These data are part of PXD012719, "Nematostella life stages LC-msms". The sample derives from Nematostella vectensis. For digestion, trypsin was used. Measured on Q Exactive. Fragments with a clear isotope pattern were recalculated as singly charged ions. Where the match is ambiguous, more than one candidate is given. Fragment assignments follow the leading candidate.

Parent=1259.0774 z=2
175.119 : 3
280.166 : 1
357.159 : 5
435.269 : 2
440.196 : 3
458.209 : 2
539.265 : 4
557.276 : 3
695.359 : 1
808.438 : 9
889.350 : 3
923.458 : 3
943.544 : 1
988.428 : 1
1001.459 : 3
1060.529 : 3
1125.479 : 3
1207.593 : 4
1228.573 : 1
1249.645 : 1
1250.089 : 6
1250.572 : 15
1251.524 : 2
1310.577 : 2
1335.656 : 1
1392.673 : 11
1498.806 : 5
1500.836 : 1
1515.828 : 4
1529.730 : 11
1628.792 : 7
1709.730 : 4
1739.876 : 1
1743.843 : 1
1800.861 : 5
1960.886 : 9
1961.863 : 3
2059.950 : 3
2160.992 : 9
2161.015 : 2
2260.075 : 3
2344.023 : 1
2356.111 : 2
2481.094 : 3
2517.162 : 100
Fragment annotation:
  175.119 y(1)
  357.159 b(3)
  435.269 y(3)
  440.196 b(4)-18
  458.209 b(4)
  539.265 b(5)-18
  557.276 b(5)
  695.359 y(5)
  808.438 y(6)
  889.350 b(8)
  923.458 y(7)
  988.428 b(9)
  1060.529 y(8)
  1125.479 b(10)
  1207.593 y(9)
  1250.089 parent-18^2
  1250.572 parent-17^2
  1310.577 b(12)
  1335.656 y(10)
  1392.673 y(11)
  1529.730 y(12)
  1628.792 y(13)
  1709.730 b(15)
  1743.843 y(14)
  1800.861 y(15)
  1960.886 y(16)
  2059.950 y(17)
  2160.992 y(18)
  2260.075 y(19)
  2517.162 parent
Rank 1: C[+57.0215]PVTVC[+57.0215]GDVHGQFHDLMELFR
Estimated probability: 99%
Next best: none
Modified residues: carbamidomethylation on C1 and carbamidomethylation on C6; Chemical formula: C109H165N31O32S3; Protein: Serine/threonine-protein phosphatase (NEMVEDRAFT_v1g195622, A7T2Q5); Location: 51-71; Species: Nematostella vectensis; Observed mass: 2516.140 Da; Order not shown by the fragments: C1-P2, M17-E18, L19-F20